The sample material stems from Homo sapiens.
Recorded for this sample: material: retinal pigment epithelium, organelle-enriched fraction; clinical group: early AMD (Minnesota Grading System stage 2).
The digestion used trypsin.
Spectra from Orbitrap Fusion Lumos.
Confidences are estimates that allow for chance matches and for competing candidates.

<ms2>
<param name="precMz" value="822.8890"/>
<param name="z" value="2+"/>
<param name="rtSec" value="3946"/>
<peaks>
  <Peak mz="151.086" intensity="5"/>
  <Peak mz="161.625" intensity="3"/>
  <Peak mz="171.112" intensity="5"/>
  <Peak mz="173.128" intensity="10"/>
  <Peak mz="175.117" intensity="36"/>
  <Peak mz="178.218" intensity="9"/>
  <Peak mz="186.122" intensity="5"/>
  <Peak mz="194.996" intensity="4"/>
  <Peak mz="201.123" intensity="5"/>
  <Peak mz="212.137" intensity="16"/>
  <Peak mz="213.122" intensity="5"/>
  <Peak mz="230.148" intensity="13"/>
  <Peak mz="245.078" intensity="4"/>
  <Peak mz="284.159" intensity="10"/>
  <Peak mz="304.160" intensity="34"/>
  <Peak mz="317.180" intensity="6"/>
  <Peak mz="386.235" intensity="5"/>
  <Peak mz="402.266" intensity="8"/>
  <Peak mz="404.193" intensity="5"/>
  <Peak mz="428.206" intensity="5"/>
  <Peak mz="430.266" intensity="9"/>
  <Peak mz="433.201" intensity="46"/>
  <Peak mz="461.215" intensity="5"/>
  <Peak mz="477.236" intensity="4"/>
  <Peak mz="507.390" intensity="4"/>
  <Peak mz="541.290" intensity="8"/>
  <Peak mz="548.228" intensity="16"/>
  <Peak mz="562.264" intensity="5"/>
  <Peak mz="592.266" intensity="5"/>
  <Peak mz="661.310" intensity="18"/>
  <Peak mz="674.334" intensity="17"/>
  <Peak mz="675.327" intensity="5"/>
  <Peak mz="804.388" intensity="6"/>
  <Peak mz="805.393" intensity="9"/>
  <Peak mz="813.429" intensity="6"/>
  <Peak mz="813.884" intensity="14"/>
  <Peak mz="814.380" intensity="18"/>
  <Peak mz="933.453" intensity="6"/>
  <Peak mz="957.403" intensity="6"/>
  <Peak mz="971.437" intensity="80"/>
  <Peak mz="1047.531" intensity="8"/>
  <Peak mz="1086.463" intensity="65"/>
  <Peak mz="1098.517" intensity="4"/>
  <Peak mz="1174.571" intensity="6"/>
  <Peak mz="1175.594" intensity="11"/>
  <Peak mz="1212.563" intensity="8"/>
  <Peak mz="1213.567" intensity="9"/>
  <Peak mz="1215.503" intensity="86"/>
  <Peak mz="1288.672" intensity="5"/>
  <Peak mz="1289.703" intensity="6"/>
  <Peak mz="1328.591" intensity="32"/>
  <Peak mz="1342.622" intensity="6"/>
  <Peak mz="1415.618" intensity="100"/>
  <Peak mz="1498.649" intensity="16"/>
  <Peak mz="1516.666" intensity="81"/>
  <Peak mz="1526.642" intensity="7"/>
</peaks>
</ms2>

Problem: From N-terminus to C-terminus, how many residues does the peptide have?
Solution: The peptide has 13 residues.

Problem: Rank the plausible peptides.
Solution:
1. KTSLEDFYLDEER (prob. 99%)

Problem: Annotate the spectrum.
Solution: 173.128 = int. SL-28; 175.117 = y1; 201.123 = int. SL; 212.137 = b2-18; 213.122 = b2-17; 230.148 = b2; 304.160 = y2; 317.180 = b3; 402.266 = a4; 430.266 = b4; 433.201 = y3; 541.290 = b5-18; 548.228 = y4; 661.310 = y5; 674.334 = b6; 813.884 = parent-18^2; 814.380 = parent-17^2; 971.437 = y7; 1086.463 = y8; 1212.563 = b10; 1213.567 = b10 M+1; 1215.503 = y9; 1328.591 = y10; 1415.618 = y11; 1498.649 = y12-18; 1516.666 = y12

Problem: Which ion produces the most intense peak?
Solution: m/z 1415.618, ion y11, the last 11 residues (SLEDFYLDEER), charge 1+.